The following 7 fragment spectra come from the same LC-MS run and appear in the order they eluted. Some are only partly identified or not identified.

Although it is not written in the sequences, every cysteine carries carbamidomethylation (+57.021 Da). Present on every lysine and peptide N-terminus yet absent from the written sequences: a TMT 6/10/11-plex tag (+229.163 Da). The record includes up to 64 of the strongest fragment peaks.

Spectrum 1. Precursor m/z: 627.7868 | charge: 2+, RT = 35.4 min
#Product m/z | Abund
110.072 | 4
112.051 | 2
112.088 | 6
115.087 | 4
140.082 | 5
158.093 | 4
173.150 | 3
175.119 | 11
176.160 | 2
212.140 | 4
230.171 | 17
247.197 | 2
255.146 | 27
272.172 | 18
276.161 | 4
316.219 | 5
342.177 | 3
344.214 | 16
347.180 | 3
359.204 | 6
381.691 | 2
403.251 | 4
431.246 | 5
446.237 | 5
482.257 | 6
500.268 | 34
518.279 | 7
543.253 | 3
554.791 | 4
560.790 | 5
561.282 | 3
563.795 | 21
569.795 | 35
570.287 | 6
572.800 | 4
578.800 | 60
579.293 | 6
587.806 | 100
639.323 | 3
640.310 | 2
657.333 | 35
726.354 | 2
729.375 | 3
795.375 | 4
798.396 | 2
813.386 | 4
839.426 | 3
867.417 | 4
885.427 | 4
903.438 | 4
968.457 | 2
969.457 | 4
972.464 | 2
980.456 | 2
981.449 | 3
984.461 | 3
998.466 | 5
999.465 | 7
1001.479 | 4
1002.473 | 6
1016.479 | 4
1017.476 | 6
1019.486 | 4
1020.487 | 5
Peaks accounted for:
* 175.119 = y1
* 272.172 = y2
* 359.204 = y3
* 446.237 = y4
* 657.333 = y6
* 344.214 = b1
* 431.246 = b2
* 158.093 = y1-NH3
* 255.146 = y2-NH3
* 342.177 = y3-NH3
* 543.253 = y5-NH3
* 639.323 = y6-H2O
* 640.310 = y6-NH3
* 726.354 = y7-H3PO4
* 813.386 = y8-H3PO4
* 500.268 = b3-H3PO4
* 798.396 = b6-H3PO4
* 885.427 = b7-H3PO4
* 316.219 = a1
* 403.251 = a2
* 578.800 = prec-H3PO4^2+
* 112.088 = Imm-R-NH3
* 230.171 = tag ion
Top candidate: NSS[Phospho]PNSSPR
Reliability: confident
Precursor mass error: -1.1 ppm; Bonds covered: 7 of 8; Measured neutral mass: 1253.559 Da

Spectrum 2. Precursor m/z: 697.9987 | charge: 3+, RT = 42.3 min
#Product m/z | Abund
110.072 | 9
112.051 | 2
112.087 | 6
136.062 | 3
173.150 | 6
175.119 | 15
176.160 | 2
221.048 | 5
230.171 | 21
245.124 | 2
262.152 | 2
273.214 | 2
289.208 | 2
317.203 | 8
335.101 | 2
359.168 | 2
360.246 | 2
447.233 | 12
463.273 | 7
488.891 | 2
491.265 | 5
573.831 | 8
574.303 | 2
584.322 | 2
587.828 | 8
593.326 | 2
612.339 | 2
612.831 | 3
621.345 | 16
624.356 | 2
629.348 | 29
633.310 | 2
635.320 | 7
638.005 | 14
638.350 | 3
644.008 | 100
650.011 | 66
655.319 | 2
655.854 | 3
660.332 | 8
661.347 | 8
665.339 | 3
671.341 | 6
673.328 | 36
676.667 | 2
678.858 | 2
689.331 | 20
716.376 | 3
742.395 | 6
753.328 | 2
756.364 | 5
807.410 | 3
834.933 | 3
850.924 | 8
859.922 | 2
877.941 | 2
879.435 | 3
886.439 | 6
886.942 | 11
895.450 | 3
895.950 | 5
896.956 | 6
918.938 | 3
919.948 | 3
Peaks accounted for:
* 175.119 = y1
* 262.152 = y2
* 447.233 = y4
* 673.328 = y6
* 317.203 = b1
* 491.265 = b3
* 753.328 = b5
* 245.124 = y2-NH3
* 359.168 = y3-NH3
* 655.319 = y6-H2O
* 756.364 = y7-H3PO4
* 621.345 = y9-H3PO4^2+
* 678.858 = y10-H3PO4^2+
* 574.303 = b4-CH4SO
* 689.331 = b5-CH4SO
* 661.347 = b8-H3PO4^2+
* 289.208 = a1
* 463.273 = a3
* 665.339 = prec-H3PO4^3+
* 676.667 = prec-CH4SO^3+
* 112.087 = Imm-R-NH3
* 230.171 = tag ion
Top candidate: SSSM[Oxidation]DQKT[Phospho]PEANSR
Reliability: confident
Precursor mass error: +1.6 ppm; Bonds covered: 7 of 13; Measured neutral mass: 2090.974 Da

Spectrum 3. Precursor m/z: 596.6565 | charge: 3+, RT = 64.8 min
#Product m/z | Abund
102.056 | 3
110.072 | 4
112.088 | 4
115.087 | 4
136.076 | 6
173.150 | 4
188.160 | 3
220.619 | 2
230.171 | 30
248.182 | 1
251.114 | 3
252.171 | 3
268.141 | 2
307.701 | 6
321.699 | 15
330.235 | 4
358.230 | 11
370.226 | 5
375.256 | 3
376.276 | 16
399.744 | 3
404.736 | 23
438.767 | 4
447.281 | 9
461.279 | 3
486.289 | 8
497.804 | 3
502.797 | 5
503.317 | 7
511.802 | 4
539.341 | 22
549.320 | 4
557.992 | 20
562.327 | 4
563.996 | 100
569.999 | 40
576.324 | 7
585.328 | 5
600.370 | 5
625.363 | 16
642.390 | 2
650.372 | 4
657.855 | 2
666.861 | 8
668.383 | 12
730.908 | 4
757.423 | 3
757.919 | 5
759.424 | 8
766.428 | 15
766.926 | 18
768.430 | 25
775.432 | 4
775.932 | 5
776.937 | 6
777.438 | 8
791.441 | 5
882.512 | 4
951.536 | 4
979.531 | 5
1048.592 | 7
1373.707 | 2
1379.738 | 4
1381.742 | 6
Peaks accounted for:
* 376.276 = y1
* 539.341 = y2
* 668.383 = y3
* 882.512 = y5
* 358.230 = b1
* 486.289 = b2
* 642.390 = b3
* 321.699 = b3^2+
* 370.226 = b4^2+
* 650.372 = y3-H2O
* 951.536 = y6-H3PO4
* 1048.592 = y7-H3PO4
* 625.363 = b3-NH3
* 404.736 = b5-H3PO4^2+
* 461.279 = b6-H3PO4^2+
* 511.802 = b7-H3PO4^2+
* 576.324 = b8-H3PO4^2+
* 657.855 = b9-H3PO4^2+
* 330.235 = a1
* 563.996 = prec-H3PO4^3+
* 102.056 = Imm-E
* 112.088 = Imm-R-NH3
* 136.076 = Imm-Y
* 230.171 = tag ion
Top candidate: QQRPS[Phospho]LTEYK
Reliability: confident
Precursor mass error: +5.2 ppm; Bonds covered: 8 of 9; Measured neutral mass: 1786.948 Da

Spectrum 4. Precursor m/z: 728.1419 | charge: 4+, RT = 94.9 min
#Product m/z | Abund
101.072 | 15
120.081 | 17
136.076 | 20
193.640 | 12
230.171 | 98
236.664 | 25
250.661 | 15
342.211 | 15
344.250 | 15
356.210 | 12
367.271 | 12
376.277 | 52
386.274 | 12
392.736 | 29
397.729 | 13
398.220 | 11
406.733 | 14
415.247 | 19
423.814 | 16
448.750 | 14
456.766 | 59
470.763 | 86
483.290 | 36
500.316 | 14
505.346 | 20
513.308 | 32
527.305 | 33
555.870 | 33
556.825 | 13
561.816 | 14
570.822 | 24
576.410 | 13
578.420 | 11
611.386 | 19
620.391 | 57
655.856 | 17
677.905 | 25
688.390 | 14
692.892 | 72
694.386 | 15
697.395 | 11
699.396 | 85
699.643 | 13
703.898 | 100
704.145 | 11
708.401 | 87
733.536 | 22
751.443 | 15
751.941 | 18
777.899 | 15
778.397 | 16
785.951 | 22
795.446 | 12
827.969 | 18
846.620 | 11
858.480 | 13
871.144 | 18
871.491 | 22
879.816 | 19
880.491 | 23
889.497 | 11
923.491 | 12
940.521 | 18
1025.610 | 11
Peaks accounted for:
* 376.277 = y1
* 733.536 = y2
* 367.271 = y2^2+
* 846.620 = y3
* 423.814 = y3^2+
* 505.346 = y4^2+
* 555.870 = y5^2+
* 620.391 = y6^2+
* 677.905 = y7^2+
* 751.443 = y8^2+
* 386.274 = b1
* 193.640 = b1^2+
* 500.316 = b2
* 250.661 = b2^2+
* 356.210 = b4^2+
* 406.733 = b5^2+
* 940.521 = b6
* 470.763 = b6^2+
* 527.305 = b7^2+
* 570.822 = b8^2+
* 611.386 = y6-H2O^2+
* 785.951 = y9-H3PO4^2+
* 483.290 = b2-NH3
* 694.386 = b4-NH3
* 397.729 = b5-H2O^2+
* 398.220 = b5-NH3^2+
* 923.491 = b6-NH3
* 561.816 = b8-H2O^2+
* 655.856 = b10-H3PO4^2+
* 101.072 = Imm-Q
* 120.081 = Imm-F
* 136.076 = Imm-Y
* 230.171 = tag ion
* 751.941 = y8^2+ isotope
Top candidate: RNPNTQLSTS[Phospho]FDETYIKK
Reliability: likely
Alternative assignments: RNPNTQLS[Phospho]TSFDETYIKK [unlikely]; RNPNTQLST[Phospho]SFDETYIKK [unlikely]
The site of the modification is ambiguous.
Measured neutral mass: 2908.538 Da

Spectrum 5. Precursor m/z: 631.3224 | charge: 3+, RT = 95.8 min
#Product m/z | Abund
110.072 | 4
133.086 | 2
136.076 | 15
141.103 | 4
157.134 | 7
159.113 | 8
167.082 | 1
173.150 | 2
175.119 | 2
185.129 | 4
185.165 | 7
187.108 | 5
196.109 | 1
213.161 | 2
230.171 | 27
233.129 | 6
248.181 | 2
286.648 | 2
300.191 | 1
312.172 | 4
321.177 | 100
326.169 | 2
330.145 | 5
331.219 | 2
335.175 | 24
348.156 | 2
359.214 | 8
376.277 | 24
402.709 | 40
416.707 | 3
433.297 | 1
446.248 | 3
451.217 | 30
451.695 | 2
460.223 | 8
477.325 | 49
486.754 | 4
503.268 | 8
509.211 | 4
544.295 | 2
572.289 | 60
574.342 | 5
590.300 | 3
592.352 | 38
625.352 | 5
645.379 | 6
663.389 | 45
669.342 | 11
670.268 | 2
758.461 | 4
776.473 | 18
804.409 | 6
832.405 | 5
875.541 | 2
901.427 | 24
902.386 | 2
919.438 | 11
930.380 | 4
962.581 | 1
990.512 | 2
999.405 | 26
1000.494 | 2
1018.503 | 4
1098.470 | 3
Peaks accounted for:
* 376.277 = y1
* 477.325 = y2
* 592.352 = y3
* 663.389 = y4
* 776.473 = y5
* 875.541 = y6
* 962.581 = y7
* 359.214 = b1
* 446.248 = b2
* 503.268 = b3
* 670.268 = b4
* 930.380 = b6
* 574.342 = y3-H2O
* 645.379 = y4-H2O
* 758.461 = y5-H2O
* 572.289 = b4-H3PO4
* 669.342 = b5-H3PO4
* 832.405 = b6-H3PO4
* 919.438 = b7-H3PO4
* 999.405 = b7-H2O
* 1018.503 = b8-H3PO4
* 1098.470 = b8-H2O
* 331.219 = a1
* 902.386 = a6
* 157.134 = int LA-CO
* 159.113 = int SV-CO
* 185.129 = int LA
* 185.165 = int VL-CO
* 187.108 = int SV
* 213.161 = int VL
* 300.191 = int SVL
* 330.145 = int PYS-H2O
* 348.156 = int PYS
* 136.076 = Imm-Y
* 230.171 = tag ion
Top candidate: ESGS[Phospho]PYSVLADTK
Reliability: confident
Precursor mass error: +3.8 ppm; Bonds covered: 11 of 12; Measured neutral mass: 1890.945 Da

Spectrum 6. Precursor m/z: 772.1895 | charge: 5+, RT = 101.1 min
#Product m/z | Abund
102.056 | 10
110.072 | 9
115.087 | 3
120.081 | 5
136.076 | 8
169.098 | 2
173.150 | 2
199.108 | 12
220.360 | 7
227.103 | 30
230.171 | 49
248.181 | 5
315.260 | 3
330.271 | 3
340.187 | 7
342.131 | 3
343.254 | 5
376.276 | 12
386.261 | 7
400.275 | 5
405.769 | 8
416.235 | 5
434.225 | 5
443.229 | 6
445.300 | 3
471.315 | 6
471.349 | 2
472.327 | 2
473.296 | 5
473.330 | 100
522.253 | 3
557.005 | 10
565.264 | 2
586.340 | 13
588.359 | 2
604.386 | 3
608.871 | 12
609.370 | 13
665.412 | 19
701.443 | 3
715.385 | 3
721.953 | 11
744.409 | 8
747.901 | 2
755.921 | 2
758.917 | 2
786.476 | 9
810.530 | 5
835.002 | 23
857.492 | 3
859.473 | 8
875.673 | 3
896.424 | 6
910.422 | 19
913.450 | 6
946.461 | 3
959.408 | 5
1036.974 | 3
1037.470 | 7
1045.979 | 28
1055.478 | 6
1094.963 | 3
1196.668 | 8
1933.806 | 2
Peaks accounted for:
* 376.276 = y1
* 473.330 = y2
* 588.359 = y3
* 859.473 = y6
* 608.871 = y7^2+
* 665.412 = y8^2+
* 721.953 = y9^2+
* 786.476 = y10^2+
* 835.002 = y11^2+
* 557.005 = y11^3+
* 343.254 = b1
* 400.275 = b2
* 471.315 = b3
* 586.340 = b4
* 715.385 = b5
* 959.408 = b15^2+
* 1094.963 = b18^2+
* 913.450 = b7-H3PO4
* 910.422 = b15-H3PO4^2+
* 1045.979 = b18-H3PO4^2+
* 315.260 = a1
* 199.108 = int PE-CO
* 227.103 = int PE
* 340.187 = int PEI
* 342.131 = int DPE
* 445.300 = int KS
* 471.349 = int IK
* 810.530 = int PEIIK
* 102.056 = Imm-E
* 120.081 = Imm-F
* 230.171 = tag ion
* 609.370 = y7^2+ isotope
Top candidate: LGADES[Phospho]EEEGRSFSNVGDPEIIKSPSDPK
Reliability: likely
Alternative assignments: LGADESEEEGRS[Phospho]FSNVGDPEIIKSPSDPK [unlikely]; LGADESEEEGRSFS[Phospho]NVGDPEIIKSPSDPK [unlikely]
The site of the modification is ambiguous.
Measured neutral mass: 3855.911 Da

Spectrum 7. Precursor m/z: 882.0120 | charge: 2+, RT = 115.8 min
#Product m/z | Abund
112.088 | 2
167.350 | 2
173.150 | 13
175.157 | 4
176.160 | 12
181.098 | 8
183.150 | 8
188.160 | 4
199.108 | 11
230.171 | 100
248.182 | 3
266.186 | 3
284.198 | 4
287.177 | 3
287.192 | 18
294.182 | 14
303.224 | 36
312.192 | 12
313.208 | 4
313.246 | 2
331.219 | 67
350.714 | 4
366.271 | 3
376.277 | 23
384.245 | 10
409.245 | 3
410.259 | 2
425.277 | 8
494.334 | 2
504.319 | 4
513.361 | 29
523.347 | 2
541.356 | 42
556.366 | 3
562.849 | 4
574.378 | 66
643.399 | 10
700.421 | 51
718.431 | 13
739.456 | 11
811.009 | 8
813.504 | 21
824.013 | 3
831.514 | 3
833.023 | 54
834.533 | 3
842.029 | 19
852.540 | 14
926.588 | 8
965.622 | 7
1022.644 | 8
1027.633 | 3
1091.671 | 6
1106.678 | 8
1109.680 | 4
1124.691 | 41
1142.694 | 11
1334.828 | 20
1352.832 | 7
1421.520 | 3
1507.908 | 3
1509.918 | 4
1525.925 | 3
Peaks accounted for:
* 376.277 = y1
* 574.378 = y3
* 331.219 = b1
* 541.356 = b3
* 739.456 = b5
* 852.540 = b6
* 965.622 = b7
* 1022.644 = b8
* 556.366 = y3-H2O
* 643.399 = y4-H3PO4
* 700.421 = y5-H3PO4
* 813.504 = y6-H3PO4
* 926.588 = y7-H3PO4
* 1027.633 = y8-H3PO4
* 1124.691 = y9-H3PO4
* 562.849 = y9-H3PO4^2+
* 1334.828 = y11-H3PO4
* 410.259 = b2-H2O
* 523.347 = b3-H2O
* 834.533 = b6-H2O
* 1091.671 = b9-H3PO4
* 303.224 = a1
* 513.361 = a3
* 833.023 = prec-H3PO4^2+
* 181.098 = int PT-H2O
* 199.108 = int PT
* 284.198 = int IIG
* 294.182 = int LPT-H2O
* 312.192 = int LPT
* 409.245 = int PLPT
* 425.277 = int LPTI
* 230.171 = tag ion
Top candidate: TPLPTIIGS[Phospho]PTK
Reliability: confident
Precursor mass error: +2.7 ppm; Bonds covered: 8 of 11; Measured neutral mass: 1762.009 Da

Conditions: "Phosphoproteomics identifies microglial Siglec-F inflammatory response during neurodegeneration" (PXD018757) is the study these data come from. organism=Mus musculus. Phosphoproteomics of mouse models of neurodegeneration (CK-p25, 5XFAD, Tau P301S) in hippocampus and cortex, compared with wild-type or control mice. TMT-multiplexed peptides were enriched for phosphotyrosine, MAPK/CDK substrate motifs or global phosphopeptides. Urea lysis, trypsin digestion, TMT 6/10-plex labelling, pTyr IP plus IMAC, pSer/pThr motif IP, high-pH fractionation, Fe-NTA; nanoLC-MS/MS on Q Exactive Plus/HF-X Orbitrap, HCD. Experimental condition: method: TMT labelled, phosphopeptide enrichment, LC-MS/MS. Protein digestion was performed with trypsin. Peptides were fragmented with HCD.